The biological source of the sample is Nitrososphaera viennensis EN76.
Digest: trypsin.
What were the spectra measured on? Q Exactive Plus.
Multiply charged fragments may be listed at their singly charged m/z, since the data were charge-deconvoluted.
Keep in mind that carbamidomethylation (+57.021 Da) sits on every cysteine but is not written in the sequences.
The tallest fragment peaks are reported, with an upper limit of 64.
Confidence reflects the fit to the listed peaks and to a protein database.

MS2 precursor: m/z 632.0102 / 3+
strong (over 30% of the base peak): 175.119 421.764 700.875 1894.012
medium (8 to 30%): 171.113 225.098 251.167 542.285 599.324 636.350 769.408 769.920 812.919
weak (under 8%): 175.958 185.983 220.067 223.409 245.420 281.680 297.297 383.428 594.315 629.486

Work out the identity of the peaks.
y1 +R	175.119
y4 2+ +VAR	251.167
y7 2+ +LID	421.764
y11 2+	636.350
y12 2+ +E	700.875
y13 2+ +H	769.408
y14 2+ +S	812.919
y14 3+	542.285
y16 3+ +GV	594.315
b2 +LG	171.113
y5-NH3	599.324
precursor	1894.012
int. SH	225.098

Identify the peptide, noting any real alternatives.
LGVSHEKADDLIDVARR (almost certain)